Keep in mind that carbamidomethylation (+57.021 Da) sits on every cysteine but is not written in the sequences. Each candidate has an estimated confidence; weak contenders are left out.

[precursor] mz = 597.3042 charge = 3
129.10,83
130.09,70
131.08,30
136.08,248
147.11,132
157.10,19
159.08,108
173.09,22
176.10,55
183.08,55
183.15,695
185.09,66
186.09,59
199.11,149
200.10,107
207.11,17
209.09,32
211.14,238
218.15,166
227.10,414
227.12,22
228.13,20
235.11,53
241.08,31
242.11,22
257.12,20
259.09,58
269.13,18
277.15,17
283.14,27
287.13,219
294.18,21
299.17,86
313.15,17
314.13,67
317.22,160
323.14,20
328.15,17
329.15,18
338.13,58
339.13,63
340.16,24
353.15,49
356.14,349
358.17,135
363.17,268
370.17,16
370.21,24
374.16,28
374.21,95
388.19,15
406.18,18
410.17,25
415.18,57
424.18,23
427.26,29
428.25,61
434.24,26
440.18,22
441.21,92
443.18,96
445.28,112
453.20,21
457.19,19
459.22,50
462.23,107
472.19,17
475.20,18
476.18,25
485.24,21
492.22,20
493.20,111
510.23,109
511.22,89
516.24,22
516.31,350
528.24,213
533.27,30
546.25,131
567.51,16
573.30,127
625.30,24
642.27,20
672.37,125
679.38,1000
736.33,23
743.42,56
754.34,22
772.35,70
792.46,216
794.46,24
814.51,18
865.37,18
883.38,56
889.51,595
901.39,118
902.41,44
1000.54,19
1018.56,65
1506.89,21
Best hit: TGQATSPEEPIYAQVAK, tentative, 50%; else TGQTASPEEPIYAQVAK, tentative, 45%
Labelled peaks, assuming the first: 679.38 y6, 183.15 int PI-CO, 889.51 y8, 227.10 int PE, 516.31 y5, 356.14 int PEE, 363.17 int YAQ, 136.08 Y immonium, 211.14 int PI, 287.13 b3, 792.46 y7, 528.24 b6-H2O, 218.15 y2, 317.22 y3, 199.11 int PE-CO, 358.17 b4, 147.11 y1, 546.25 b6, 573.30 int PIYAQ, 672.37 int PIYAQV, 901.39 b9, 159.08 b2, 462.23 int YAQV, 200.10 int QA, 443.18 int SPEE, 374.21 int PIY, 441.21 b5-H2O, 299.17 int AQV, 129.10 y1-H2O, 772.35 b8, 130.09 y1-NH3, 314.13 int SPE, 185.09 int SP, 1018.56 y9, 428.25 y4-NH3, 186.09 int GQ, 259.09 int EE, 338.13 int PEE-H2O, 415.18 int TSPE, 883.38 b9-H2O, 235.11 int YA, 459.22 b5, 209.09 int PE-H2O, 241.08 int EE-H2O, 131.08 a2, 427.26 y4-H2O, 370.21 int AQVA, 625.30 b7-H2O, 340.16 b4-H2O, 173.09 int AT, 754.34 b8-H2O, 453.20 int PEEP, 257.12 int GQA, 228.13 int QV, 157.10 int SP-CO, 1000.54 y9-H2O, 269.13 b3-H2O, 207.11 int YA-CO, 277.15 int IY

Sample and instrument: The sample: organism: Helicobacter pylori. Digestion of the proteins employed trypsin.